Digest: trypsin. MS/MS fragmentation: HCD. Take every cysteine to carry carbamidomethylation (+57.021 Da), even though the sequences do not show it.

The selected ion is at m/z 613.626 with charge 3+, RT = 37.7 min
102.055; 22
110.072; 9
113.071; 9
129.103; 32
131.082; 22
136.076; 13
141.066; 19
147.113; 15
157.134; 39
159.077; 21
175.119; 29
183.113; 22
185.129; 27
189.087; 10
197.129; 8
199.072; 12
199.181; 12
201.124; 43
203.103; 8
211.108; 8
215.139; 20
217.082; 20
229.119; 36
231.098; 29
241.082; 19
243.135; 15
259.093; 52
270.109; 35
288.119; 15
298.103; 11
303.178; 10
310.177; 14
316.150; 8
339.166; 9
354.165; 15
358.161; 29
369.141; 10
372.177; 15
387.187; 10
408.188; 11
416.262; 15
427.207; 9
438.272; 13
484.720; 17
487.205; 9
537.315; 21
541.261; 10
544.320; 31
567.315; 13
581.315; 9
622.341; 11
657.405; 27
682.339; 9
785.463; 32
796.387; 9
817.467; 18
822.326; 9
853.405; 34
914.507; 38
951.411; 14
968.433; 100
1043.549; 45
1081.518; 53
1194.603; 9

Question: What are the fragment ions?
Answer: y8 at 968.433 | y9 at 1081.518 | b3-H2O at 270.109 | y7 at 853.405 | y1-H2O at 129.103 | internal EVE at 358.161 | a2 at 131.082 | imm E at 102.055 | b2 at 159.077 | b2-H2O at 141.066 | y8 2+ at 484.720 | y1 at 147.113 | b3 at 288.119 | internal EEI at 372.177 | internal EEI-H2O at 354.165 | y2 at 310.177 | y8-NH3 at 951.411 | y4 at 567.315 | imm Y at 136.076 | y3 at 438.272 | y9 2+ at 541.261 | b4 at 387.187 | y7 2+ at 427.207 | y6 at 796.387 | y10 at 1194.603 | internal EVEE at 487.205 | y5 at 682.339 | internal SEV at 316.150

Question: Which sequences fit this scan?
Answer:
1) ASEVEEILDGNDEKYK 99%